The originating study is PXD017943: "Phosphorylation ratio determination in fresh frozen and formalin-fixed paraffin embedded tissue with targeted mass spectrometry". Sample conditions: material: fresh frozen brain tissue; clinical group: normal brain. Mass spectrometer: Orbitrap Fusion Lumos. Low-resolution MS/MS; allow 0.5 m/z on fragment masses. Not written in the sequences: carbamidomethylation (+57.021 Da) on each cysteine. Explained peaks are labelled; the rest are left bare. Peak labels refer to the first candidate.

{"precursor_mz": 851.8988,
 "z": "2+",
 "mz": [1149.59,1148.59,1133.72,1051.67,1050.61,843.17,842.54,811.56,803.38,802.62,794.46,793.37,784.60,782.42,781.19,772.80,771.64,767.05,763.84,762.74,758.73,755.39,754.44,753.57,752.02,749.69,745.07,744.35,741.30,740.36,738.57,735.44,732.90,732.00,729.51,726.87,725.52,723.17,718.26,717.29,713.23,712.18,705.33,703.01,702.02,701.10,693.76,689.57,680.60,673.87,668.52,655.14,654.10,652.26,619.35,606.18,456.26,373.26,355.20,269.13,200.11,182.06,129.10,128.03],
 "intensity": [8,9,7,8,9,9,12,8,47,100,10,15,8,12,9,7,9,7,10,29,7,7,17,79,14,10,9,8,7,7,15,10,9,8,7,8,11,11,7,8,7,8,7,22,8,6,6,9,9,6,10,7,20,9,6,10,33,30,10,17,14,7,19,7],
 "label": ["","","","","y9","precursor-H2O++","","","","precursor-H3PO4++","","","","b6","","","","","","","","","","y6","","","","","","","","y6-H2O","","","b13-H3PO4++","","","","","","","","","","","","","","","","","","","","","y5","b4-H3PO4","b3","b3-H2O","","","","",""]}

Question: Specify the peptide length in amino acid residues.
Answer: Its length is 14 residues.

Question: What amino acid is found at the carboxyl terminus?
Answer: Glutamate, symbol E.

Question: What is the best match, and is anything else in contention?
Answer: KMLT[Phospho]VEPAFQKAME, probability 99%

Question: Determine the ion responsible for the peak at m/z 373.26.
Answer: The signal at m/z 373.26 is annotated b3: the first 3 residues (KML), charge 1+.